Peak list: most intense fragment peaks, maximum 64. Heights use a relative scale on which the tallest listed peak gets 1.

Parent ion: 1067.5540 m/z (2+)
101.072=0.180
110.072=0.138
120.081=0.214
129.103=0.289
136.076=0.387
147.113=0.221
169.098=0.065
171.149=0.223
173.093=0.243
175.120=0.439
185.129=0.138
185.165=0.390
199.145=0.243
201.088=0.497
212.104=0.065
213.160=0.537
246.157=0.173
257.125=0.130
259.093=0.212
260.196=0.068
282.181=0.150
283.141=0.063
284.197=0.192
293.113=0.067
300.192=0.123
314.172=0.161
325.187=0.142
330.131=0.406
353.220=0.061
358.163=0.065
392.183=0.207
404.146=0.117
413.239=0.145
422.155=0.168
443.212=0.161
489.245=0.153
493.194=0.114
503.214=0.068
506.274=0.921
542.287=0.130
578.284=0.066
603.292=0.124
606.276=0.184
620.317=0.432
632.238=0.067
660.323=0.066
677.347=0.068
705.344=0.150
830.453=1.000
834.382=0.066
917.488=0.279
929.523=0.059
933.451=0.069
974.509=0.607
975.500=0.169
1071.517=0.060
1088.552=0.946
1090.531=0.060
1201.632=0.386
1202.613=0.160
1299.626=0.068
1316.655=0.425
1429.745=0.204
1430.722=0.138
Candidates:
1) VLAEEYLDINGSPINPYAR [90%]
Elemental formula: C96H148N24O31
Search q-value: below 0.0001
Measured neutral mass: 2133.093 Da
Residues whose order the peaks leave open: V1-L2, P13-I14, P16-Y17
Identified fragments: 136.076 [Y immonium], 173.093 [internal-AE-CO], 175.120 [y1], 185.129 [internal-LA], 185.165 [a2], 201.088 [internal-AE], 212.104 [internal-NP], 213.160 [b2], 246.157 [y2], 259.093 [internal-EE], 284.197 [b3], 293.113 [internal-EY], 314.172 [internal-LAE], 325.187 [internal-PIN], 330.131 [internal-AEE], 392.183 [internal-YLD], 404.146 [internal-EEY-H2O], 413.239 [b4], 422.155 [internal-EEY], 443.212 [internal-LAEE], 489.245 [y4-NH3], 493.194 [internal-AEEY], 506.274 [y4], 542.287 [b5], 603.292 [y5-NH3], 620.317 [y5], 677.347 [a6], 705.344 [b6], 830.453 [y7], 917.488 [y8], 933.451 [b8], 974.509 [y9], 1071.517 [y10-NH3], 1088.552 [y10], 1201.632 [y11], 1299.626 [y12-NH3], 1316.655 [y12], 1429.745 [y13]

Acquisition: Taxonomy: Neurospora crassa. The sample: strain: FGSC 2489; genotype: wild type; medium: Vogel's salts, pre-grown on 2% sucrose; treatment: cellobiose; dose: 0.5%; time: 2 minute. Peptides were produced with trypsin as the protease. Spectra were acquired on Q Exactive.